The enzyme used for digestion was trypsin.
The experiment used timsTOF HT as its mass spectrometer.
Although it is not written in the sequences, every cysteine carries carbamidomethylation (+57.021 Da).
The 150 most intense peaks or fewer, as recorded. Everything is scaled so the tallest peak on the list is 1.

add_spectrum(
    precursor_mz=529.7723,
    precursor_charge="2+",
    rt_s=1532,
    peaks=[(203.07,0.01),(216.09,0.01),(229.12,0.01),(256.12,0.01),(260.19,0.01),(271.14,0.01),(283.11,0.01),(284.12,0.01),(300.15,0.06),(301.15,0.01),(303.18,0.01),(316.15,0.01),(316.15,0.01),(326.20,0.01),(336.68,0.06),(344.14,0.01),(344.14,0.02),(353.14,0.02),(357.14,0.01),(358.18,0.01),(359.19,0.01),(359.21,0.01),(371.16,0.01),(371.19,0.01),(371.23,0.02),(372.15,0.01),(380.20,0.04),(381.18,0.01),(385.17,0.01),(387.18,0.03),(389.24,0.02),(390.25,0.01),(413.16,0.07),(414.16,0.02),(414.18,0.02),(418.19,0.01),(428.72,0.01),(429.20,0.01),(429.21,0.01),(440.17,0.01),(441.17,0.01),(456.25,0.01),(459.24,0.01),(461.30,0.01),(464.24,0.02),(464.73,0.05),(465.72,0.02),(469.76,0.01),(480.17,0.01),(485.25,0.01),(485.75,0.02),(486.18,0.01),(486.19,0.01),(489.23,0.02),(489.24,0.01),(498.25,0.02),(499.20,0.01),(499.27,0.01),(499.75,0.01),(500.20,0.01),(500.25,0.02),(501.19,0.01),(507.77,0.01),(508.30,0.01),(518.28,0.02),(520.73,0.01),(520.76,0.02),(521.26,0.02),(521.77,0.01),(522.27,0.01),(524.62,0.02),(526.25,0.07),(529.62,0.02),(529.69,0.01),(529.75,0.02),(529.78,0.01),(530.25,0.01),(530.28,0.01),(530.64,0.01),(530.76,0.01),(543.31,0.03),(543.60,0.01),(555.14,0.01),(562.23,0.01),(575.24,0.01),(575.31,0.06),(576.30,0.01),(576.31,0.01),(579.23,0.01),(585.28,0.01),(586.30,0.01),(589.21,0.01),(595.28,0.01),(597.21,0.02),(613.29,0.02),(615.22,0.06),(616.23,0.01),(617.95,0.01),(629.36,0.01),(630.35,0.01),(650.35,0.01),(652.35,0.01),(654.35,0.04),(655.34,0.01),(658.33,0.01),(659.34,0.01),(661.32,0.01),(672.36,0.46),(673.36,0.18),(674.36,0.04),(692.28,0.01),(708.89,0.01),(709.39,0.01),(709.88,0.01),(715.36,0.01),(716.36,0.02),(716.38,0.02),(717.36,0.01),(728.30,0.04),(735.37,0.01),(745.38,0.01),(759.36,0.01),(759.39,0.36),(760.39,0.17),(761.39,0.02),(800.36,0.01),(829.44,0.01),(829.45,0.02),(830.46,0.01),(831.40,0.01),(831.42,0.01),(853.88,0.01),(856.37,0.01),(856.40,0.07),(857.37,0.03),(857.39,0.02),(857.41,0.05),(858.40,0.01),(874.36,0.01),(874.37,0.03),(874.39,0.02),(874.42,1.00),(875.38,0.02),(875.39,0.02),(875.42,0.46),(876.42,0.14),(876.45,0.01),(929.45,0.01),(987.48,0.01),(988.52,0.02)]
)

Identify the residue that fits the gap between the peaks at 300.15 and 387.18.
The peaks are 87.03 apart, matching serine (S) with residue mass 87.03.

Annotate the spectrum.
* 874.42 = y8
* 672.36 = y6
* 875.42 = y8 isotope
* 759.39 = y7
* 673.36 = y6 isotope
* 760.39 = y7 isotope
* 876.42 = y8 2nd isotope
* 413.16 = internal PGEE
* 856.40 = y8-H2O
* 526.25 = internal PGEEI
* 336.68 = y6++
* 575.31 = y5
* 300.15 = b3
* 674.36 = y6 2nd isotope
* 380.20 = y7++
* 654.35 = y6-H2O
* 387.18 = b4
* 518.28 = y4
* 521.26 = p-NH3++
* 857.39 = y8-NH3
* 761.39 = y7 2nd isotope
* 389.24 = y3
* 371.23 = y3-H2O
* 485.75 = y9-NH3++
* 520.76 = p-H2O++
* 485.25 = y9-H2O++
* 359.19 = a4
* 858.40 = y8-NH3 isotope
* 987.48 = y9
* 371.16 = internal SPGE
* 301.15 = b3 isotope
* 576.31 = y5 isotope
* 229.12 = internal ID
* 429.20 = y8-NH3++
* 357.14 = internal DSPG
* 655.34 = y6-NH3
* 371.19 = y7-H2O++

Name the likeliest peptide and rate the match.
{"AIDSPGEEIK": "99%"}